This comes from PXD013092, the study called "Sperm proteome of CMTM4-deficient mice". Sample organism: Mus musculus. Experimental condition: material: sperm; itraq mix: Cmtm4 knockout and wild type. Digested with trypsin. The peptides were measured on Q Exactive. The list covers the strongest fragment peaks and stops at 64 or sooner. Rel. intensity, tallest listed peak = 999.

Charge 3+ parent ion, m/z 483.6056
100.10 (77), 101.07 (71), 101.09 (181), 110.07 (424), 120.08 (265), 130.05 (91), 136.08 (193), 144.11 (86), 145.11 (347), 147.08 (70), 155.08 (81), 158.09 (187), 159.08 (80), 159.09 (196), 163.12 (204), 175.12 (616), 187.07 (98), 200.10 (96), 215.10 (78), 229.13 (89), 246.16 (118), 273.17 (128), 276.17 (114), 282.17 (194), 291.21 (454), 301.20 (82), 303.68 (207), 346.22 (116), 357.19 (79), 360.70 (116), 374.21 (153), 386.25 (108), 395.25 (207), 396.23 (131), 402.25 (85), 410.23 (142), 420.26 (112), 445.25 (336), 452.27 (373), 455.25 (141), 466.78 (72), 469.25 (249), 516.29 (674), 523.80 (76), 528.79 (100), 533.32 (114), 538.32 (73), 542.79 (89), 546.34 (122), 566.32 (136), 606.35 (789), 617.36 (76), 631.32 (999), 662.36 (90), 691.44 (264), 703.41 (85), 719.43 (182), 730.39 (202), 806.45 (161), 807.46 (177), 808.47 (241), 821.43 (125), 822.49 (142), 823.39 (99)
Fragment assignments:
| m/z | ion |
|---|---|
| 175.12 | y1 +R |
| 246.16 | y2 +A |
| 374.21 | y3 +Q |
| 445.25 | y4 +A |
| 516.29 | y5 +A |
| 631.32 | y6 +D |
| 730.39 | y7 +V |
| 282.17 | b1 +[iTRAQ4plex]-H |
| 395.25 | b2 +L |
| 452.27 | b3 +G |
| 606.35 | b5 +PG |
| 303.68 | b5(2+) |
| 719.43 | b6 +L |
| 158.09 | y1-NH3 |
| 229.13 | y2-NH3 |
| 357.19 | y3-NH3 |
| 691.44 | a6 |
| 155.08 | int. GP |
| 159.08 | int. DA-CO |
| 187.07 | int. DA |
| 200.10 | int. AQ |
| 215.10 | int. VD |
| 101.07 | imm. Q |
| 110.07 | imm. H |
| 145.11 | tag ion |
Potential peptides:
1. [iTRAQ4plex]-HLGPGLVDAAQAR (confident)
Mods: an iTRAQ 4-plex tag on the N-terminus; Molecular formula: C60[13C]3H105N20[15N]O18; Theoretical neutral mass: 1447.8017 Da; Explained intensity: 57%; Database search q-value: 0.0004; Observed mass: 1447.795 Da; Residues the ladder does not order: P4-G5